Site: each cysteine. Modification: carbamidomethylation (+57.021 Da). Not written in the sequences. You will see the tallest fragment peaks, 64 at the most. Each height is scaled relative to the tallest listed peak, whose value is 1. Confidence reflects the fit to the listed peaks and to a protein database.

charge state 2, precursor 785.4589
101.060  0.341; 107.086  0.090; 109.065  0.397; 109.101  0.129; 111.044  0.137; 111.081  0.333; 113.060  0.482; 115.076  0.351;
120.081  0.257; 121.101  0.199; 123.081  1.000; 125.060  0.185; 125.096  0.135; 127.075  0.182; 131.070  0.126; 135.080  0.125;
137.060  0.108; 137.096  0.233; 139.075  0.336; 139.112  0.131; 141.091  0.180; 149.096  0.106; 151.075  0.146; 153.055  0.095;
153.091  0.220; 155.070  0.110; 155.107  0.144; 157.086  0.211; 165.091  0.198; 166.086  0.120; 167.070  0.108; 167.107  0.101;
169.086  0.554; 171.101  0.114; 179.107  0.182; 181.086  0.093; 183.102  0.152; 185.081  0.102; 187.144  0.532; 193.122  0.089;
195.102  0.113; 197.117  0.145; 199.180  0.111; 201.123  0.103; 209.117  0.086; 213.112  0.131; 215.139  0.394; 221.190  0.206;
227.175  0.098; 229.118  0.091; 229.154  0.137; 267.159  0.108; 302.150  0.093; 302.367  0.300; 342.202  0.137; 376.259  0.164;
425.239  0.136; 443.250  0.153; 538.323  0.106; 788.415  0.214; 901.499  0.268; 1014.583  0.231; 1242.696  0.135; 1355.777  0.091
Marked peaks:
a2 187.144
b2 215.139
y8 901.499
y9 1014.583
y7 788.415
b4 443.250
y2-NH3 229.154
b4-H2O 425.239
y11 1242.696
b5-H2O 538.323
y12 1355.777
Sequence: TIIDLLIDLANEVK - 90%
Mods: none | Mass error: +0.5 ppm | Bonds covered: 6 of 13

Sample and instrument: The sample under study is from Legionella pneumophila. Digestion was done with trypsin. Spectra from Q Exactive, fragmentation method HCD.